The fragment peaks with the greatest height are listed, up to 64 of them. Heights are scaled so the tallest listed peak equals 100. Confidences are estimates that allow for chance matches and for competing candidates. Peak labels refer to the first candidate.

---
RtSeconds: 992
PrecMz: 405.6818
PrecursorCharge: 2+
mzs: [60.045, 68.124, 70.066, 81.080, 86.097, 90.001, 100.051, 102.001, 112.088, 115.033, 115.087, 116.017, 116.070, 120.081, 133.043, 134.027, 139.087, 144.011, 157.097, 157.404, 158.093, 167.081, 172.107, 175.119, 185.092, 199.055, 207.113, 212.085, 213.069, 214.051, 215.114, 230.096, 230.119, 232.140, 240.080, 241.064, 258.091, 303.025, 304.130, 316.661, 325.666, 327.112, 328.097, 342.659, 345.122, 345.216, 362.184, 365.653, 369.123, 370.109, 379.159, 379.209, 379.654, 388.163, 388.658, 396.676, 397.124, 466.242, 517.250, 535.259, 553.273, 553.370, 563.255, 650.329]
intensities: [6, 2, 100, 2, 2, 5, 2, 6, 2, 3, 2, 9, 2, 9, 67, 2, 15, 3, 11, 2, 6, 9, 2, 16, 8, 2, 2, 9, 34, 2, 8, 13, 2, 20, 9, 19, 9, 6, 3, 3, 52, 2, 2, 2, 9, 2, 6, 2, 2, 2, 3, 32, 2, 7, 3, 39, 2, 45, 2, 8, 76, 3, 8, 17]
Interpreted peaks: 60.045 = immonium S, 70.066 = immonium P, 112.088 = immonium R-NH3, 120.081 = immonium F, 133.043 = a1, 157.097 = int. PS-CO, 158.093 = y1-NH3, 167.081 = int. PS-H2O, 175.119 = y1, 185.092 = int. PS, 215.114 = y2-NH3, 230.096 = a2, 232.140 = y2, 240.080 = b2-H2O, 258.091 = b2, 316.661 = y6-H2O++, 325.666 = y6++, 327.112 = b3-H2O, 345.122 = b3, 362.184 = y3-NH3, 379.159 = int. SSFG, 379.209 = y3, 396.676 = p-H2O++, 466.242 = y4, 535.259 = y5-H2O, 553.273 = y5, 650.329 = y6
Match: C(cam)PSSFGR
Assignment confidence: high
Alternatives: none close
Mods: carbamidomethylation on C1; Monoisotopic mass: 809.3490 Da; Explained intensity: 77%; Bond coverage: 6 of 6; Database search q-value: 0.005; Measured neutral mass: 809.349 Da; Stretches of unproven order: none

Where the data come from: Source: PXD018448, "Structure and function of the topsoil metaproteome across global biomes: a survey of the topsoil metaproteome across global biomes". Sample details: organism: soil microbial community; material: topsoil (0-10 cm, composite); extract: SDS boiling extraction, in-gel tryptic digest. Digestion protease: trypsin. The mass spectrometer used was Q Exactive, with HCD as the fragmentation method.